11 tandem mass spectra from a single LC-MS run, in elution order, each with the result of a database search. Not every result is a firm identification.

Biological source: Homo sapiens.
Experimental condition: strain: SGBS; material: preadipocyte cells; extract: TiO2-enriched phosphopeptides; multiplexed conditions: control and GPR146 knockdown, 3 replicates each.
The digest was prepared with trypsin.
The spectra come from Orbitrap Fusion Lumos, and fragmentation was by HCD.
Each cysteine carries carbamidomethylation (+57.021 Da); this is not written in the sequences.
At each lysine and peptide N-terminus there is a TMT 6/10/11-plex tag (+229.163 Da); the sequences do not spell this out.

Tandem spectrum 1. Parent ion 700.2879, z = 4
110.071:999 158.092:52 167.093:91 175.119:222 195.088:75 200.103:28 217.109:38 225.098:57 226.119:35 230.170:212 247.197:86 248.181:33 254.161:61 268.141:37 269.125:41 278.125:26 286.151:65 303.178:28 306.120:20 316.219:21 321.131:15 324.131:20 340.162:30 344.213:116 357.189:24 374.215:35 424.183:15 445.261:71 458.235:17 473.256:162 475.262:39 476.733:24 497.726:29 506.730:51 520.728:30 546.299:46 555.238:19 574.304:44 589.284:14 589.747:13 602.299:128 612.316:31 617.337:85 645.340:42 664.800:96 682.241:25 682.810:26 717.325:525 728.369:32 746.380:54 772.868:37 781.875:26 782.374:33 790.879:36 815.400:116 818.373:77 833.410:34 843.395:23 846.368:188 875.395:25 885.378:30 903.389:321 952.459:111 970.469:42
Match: NEEDEGHS[+79.9663]NSS[+79.9663]PRHSEAATAQR - 65%; alternatively NEEDEGHSNS[+79.9663]S[+79.9663]PRHSEAATAQR - 15%; alternatively NEEDEGHS[+79.9663]NS[+79.9663]SPRHSEAATAQR - 10%
Localization is not certain.
Interpreted peaks for the leading candidate:
110.071: immonium H
158.092: y1-17
167.093: int GH-28
175.119: y1
195.088: int GH
200.103: int AQ
225.098: int HS
230.170: cleaved tag
254.161: int PR
286.151: y2-17
303.178: y2
306.120: int EGH-18
316.219: a1
324.131: int EGH
344.213: b1
357.189: y3-17
374.215: y3
445.261: a2
458.235: y4-17
473.256: b2
475.262: y4
476.733: y9-18(2+)
520.728: b7(2+)
546.299: y5
555.238: b8-98(2+)
574.304: a3
602.299: b3
612.316: y11(2+)
617.337: y6
717.325: b4
728.369: y7-18
746.380: y7
815.400: y8-18
818.373: a5
833.410: y8
846.368: b5
875.395: a6
885.378: b6-18
903.389: b6
952.459: y9-18
970.469: y9

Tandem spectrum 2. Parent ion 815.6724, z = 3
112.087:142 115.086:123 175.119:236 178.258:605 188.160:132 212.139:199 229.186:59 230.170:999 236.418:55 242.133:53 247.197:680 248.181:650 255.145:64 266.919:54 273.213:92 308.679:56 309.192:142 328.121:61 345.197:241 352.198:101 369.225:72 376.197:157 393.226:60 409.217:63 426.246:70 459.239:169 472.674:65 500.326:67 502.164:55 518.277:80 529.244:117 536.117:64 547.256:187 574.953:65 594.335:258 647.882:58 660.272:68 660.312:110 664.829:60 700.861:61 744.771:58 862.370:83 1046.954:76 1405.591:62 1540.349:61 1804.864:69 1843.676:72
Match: DNSNS[+79.9663]DS[+79.9663]EGEDRRPAGPPR - 85%; alternatively anything else - 15%
Precursor error: -0.2 ppm; Explained intensity: 38%
Interpreted peaks:
112.087: immonium R-17
175.119: y1
230.170: cleaved tag
255.145: y2-17
345.197: b1
352.198: y3-17
369.225: y3
409.217: y4-17
426.246: y4
459.239: b2
518.277: a3
529.244: b3-17
594.335: y6
660.312: b4

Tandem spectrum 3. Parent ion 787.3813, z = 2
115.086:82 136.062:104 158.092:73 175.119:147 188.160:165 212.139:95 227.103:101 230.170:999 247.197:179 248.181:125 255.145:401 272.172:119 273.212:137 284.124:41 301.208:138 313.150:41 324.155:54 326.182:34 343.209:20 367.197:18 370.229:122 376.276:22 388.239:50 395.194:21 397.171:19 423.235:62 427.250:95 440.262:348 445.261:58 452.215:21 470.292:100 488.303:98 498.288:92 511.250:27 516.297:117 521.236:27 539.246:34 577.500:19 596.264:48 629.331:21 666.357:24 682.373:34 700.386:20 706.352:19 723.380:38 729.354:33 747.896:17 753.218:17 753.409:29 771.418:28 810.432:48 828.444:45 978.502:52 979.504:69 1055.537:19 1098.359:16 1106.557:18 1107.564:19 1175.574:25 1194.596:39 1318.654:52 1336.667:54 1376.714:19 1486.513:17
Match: AS[+79.9663]GAPSAGPEPAPR - 98%
Precursor error: -1.3 ppm; Explained intensity: 66%
Interpreted peaks:
158.092: y1-17
175.119: y1
227.103: int PE
230.170: cleaved tag
255.145: y2-17
272.172: y2
273.212: a1
284.124: int GPE
301.208: b1
313.150: int GAPS
324.155: int PEP
326.182: y3-17
343.209: y3
370.229: b2-98
395.194: int PEPA
423.235: y4-17
427.250: b3-98
440.262: y4
498.288: b4-98
539.246: int PSAGPE
596.264: b4
666.357: y6
682.373: b6-98
706.352: y7-17
723.380: y7
753.409: b7-98
810.432: b8-98
978.502: y10
1106.557: y12
1107.564: y12+i
1175.574: y13-98

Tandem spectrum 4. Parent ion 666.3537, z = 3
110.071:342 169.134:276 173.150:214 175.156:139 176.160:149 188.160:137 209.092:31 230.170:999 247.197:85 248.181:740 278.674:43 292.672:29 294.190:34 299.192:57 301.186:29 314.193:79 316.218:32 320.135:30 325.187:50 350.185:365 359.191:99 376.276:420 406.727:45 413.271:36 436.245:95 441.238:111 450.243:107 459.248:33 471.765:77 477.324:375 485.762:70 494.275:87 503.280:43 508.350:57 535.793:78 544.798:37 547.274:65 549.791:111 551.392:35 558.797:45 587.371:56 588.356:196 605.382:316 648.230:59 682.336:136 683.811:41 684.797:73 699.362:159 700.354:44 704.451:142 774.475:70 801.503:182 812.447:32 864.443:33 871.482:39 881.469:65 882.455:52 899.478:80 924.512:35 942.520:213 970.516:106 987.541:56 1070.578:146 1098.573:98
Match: S[+79.9663]REDLSAQPVQTK - 99%
Precursor error: -0.2 ppm; Explained intensity: 48%
Interpreted peaks:
230.170: cleaved tag
292.672: b3-98(2+)
294.190: y3-18(2+)
325.187: int QPV
350.185: b4-98(2+)
376.276: y1
406.727: b5-98(2+)
450.243: b6-98(2+)
477.324: y2
485.762: b7-98(2+)
549.791: b8-98(2+)
587.371: y3-18
588.356: y3-17
605.382: y3
699.362: b4-98
704.451: y4
801.503: y5
812.447: b5-98
899.478: b6-98
970.516: b7-98
1098.573: b8-98

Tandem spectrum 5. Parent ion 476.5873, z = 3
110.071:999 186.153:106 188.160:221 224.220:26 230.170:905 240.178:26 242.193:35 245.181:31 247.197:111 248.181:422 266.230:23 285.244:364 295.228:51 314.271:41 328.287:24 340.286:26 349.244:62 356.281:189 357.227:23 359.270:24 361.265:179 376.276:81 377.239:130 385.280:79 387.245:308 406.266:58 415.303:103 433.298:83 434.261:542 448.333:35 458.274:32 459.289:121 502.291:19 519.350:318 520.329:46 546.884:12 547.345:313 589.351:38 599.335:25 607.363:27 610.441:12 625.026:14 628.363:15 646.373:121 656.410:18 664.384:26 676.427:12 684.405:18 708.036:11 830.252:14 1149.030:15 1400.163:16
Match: FGLHGS[+79.9663]SGK - 98%
Precursor error: +1.8 ppm; Explained intensity: 57%
Interpreted peaks:
110.071: immonium H
230.170: cleaved tag
349.244: a1
376.276: y1
377.239: b1
406.266: a2
433.298: y2
434.261: b2
519.350: a3
520.329: y3
547.345: b3
589.351: y4-98
646.373: y5-98
656.410: a4
684.405: b4

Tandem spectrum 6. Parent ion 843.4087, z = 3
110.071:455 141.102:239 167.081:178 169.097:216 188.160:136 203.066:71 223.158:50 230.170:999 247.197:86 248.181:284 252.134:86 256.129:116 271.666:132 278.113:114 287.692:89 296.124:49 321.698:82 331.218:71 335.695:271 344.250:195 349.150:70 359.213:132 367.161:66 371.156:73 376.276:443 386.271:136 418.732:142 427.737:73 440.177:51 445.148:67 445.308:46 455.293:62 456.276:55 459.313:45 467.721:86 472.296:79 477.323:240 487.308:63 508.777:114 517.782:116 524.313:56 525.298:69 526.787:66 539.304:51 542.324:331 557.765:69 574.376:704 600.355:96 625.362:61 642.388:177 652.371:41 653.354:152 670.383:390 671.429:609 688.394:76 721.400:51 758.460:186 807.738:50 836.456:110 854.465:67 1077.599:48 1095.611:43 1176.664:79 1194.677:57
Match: RSS[+79.9663]QPSPTAVPAS[+79.9663]DSPPTK - 65%; alternatively RS[+79.9663]SQPSPTAVPAS[+79.9663]DSPPTK - 20%; alternatively anything else - 15%
Localization is not certain.
Interpreted peaks for the leading candidate:
141.102: int PA-28
169.097: int PA
203.066: int DS
230.170: cleaved tag
271.666: b3-98(2+)
287.692: y3(2+)
335.695: b4-98(2+)
376.276: y1
386.271: b1
427.737: b6-98(2+)
445.308: a2
455.293: b2-18
456.276: b2-17
459.313: y2-18
467.721: b6-18(2+)
477.323: y2
526.787: b8-98(2+)
542.324: b3-98
574.376: y3
670.383: b4-98
671.429: y4
758.460: y5
854.465: b6-98

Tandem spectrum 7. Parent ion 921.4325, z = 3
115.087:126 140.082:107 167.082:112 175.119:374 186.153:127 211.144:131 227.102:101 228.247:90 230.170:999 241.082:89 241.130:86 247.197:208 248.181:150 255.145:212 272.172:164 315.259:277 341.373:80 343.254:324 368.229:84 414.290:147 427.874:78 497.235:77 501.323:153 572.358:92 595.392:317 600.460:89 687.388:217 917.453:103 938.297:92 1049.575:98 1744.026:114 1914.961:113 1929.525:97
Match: LASADGGS[+79.9663]PEEEEDGEREPLLPR - 90%
Precursor error: +4.0 ppm; Explained intensity: 66%
Interpreted peaks:
175.119: y1
211.144: int PL
227.102: int PE
230.170: cleaved tag
255.145: y2-17
272.172: y2
315.259: a1
343.254: b1
368.229: y3-17
414.290: b2
501.323: b3
572.358: b4
595.392: y5
687.388: b5
1049.575: y9-17

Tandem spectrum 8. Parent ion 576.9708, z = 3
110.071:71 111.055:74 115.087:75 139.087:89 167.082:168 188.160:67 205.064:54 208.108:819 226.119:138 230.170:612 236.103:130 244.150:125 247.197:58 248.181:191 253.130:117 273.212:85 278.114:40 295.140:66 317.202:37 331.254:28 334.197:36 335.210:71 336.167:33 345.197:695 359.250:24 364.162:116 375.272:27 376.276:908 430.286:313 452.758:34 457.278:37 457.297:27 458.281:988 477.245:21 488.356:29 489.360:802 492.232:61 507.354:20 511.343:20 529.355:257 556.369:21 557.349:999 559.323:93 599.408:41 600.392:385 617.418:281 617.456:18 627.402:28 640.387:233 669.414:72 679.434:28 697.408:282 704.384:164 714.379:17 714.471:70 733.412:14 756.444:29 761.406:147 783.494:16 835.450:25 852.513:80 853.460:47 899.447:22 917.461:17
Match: DLVM[+15.9949]GSS[+79.9663]PQLK - 75%; alternatively DLVM[+15.9949]GS[+79.9663]SPQLK - 25%
Localization is not certain.
Interpreted peaks for the leading candidate:
205.064: int M[+15.9949]G
226.119: int PQ
230.170: cleaved tag
317.202: a1
345.197: b1
359.250: y1-17
376.276: y1
430.286: a2
458.281: b2
489.360: y2
529.355: a3
557.349: b3
599.408: y3-18
600.392: y3-17
617.418: y3
640.387: b4-64
697.408: b5-64
704.384: b4
714.471: y4
733.412: a5
761.406: b5
783.494: y5-98
917.461: b7-98

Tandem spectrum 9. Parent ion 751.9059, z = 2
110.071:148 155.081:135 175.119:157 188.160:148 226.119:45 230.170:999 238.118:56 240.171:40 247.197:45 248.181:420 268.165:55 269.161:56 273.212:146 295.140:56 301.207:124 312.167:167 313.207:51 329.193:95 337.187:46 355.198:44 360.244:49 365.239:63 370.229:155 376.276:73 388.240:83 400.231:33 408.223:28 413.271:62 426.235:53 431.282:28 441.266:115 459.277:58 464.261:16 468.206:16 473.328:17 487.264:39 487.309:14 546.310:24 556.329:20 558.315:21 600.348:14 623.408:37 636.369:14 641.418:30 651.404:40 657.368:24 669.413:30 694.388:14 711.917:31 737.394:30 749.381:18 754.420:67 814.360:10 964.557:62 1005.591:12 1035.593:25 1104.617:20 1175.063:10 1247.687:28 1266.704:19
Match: AS[+79.9663]APLPGLSAPGR - 90%
Precursor error: +7.7 ppm; Explained intensity: 56%
Interpreted peaks:
175.119: y1
226.119: int APG
230.170: cleaved tag
268.165: int LPG
273.212: a1
301.207: b1
312.167: y3-17
329.193: y3
355.198: int PGLS
370.229: b2-98
400.231: y4
426.235: int PGLSA
441.266: b3-98
468.206: b2
487.264: y5
600.348: y6
651.404: b5-98
657.368: y7
737.394: y8-17
749.381: b5
754.420: y8
964.557: y10
1005.591: b9-98
1035.593: y11
1104.617: y12-98

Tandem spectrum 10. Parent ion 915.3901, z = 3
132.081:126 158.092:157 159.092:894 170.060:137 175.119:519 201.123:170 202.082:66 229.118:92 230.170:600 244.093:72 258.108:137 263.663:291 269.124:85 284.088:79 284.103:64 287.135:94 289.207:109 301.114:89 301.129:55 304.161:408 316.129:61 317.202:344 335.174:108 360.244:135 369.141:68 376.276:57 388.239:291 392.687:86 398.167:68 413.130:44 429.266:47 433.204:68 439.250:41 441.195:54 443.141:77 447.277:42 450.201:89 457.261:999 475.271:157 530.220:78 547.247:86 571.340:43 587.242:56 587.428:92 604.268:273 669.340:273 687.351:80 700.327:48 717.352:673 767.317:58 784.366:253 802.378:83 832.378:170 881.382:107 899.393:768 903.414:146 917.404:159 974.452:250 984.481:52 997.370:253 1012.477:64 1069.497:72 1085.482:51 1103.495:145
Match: SAS[+79.9663]PDDDLGSSNWEAADLGNEER - 99%
Precursor error: +1.3 ppm; Explained intensity: 80%
Interpreted peaks:
158.092: y1-17
159.092: immonium W
175.119: y1
201.123: int DL-28
202.082: int SN
229.118: int DL
230.170: cleaved tag
244.093: int NE
258.108: int AAD
287.135: y2-17
289.207: a1
301.114: int GNE
301.129: int NW
304.161: y2
316.129: int WE
317.202: b1
360.244: a2
388.239: b2
433.204: y3
443.141: int PDDD
457.261: b3-98
530.220: y4-17
547.247: y4
587.242: y5-17
604.268: y5
669.340: b5-98
700.327: y6-17
717.352: y6
767.317: b5
784.366: b6-98
832.378: y7
899.393: b7-98
903.414: y8
974.452: y9
997.370: b7
1012.477: b8-98
1069.497: b9-98
1085.482: y10-18
1103.495: y10

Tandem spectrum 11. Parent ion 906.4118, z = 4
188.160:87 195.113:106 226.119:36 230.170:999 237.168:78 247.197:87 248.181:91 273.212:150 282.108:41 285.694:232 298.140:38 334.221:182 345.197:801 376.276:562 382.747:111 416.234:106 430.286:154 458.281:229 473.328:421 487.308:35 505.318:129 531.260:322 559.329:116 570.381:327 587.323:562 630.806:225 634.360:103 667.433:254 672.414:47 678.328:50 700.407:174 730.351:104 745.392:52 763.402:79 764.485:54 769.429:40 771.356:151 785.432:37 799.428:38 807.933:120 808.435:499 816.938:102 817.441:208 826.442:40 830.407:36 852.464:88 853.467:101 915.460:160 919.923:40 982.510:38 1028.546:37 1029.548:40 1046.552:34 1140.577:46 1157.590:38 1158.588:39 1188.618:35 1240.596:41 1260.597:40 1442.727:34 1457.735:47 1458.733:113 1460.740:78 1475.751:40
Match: ADDFPVRDDPS[+79.9663]DVT[+79.9663]DEDEGPAEPPPPPK - 90%
Precursor error: +9.3 ppm; Explained intensity: 46%
Interpreted peaks:
226.119: int GPA
230.170: cleaved tag
237.168: y2(2+)
273.212: a1
285.694: y3(2+)
298.140: int PAE
334.221: y4(2+)
376.276: y1
382.747: y5(2+)
416.234: b2
473.328: y2
531.260: b3
570.381: y3
630.806: b9(2+)
667.433: y4
678.328: b4
764.485: y5
771.356: b12-98(2+)
1260.597: b9
1442.727: y12-17